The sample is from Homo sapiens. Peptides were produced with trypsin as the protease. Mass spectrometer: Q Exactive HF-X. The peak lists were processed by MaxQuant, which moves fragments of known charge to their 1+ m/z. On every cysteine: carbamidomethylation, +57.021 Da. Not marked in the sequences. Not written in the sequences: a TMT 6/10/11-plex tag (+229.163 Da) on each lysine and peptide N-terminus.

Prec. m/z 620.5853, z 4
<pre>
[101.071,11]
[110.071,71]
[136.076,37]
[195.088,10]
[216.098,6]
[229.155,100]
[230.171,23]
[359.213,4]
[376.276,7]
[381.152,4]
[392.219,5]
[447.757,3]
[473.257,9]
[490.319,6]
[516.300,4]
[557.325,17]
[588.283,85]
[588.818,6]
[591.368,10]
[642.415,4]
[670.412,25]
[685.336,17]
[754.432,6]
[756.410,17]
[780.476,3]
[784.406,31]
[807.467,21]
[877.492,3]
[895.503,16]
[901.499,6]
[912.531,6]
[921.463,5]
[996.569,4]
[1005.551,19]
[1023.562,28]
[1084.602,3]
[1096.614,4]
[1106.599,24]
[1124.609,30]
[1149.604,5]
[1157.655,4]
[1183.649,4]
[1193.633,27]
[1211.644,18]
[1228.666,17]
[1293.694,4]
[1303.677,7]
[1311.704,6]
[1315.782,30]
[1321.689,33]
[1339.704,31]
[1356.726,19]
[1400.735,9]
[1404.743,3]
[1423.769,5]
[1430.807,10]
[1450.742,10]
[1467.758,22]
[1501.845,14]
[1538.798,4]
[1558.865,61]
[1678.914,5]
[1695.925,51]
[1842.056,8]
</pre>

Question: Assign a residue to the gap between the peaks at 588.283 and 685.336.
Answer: Taking the difference yields 97.053, in agreement with proline (P), residue mass 97.053.

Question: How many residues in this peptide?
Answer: Number of residues: 16.

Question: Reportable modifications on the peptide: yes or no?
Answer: No.

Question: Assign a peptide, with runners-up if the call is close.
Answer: ENDPVHGADGKFYTNK
Posterior probability: 99%

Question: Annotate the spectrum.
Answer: y1 = 376.28, y2 = 490.32, y3 = 591.37, y4 = 754.43, y5 = 901.50, y7 = 1315.78, y8 = 1430.81, y9 = 1501.85, y10 = 1558.87, y11 = 1695.93, b1 = 359.21, b2 = 473.26, b3 = 588.28, b4 = 685.34, b5 = 784.41, b6 = 921.46, a5 = 756.41, int HG = 195.09, int TN = 216.10, int HGAD = 381.15, Imm-H = 110.07, Imm-Y = 136.08, whole tag = 230.17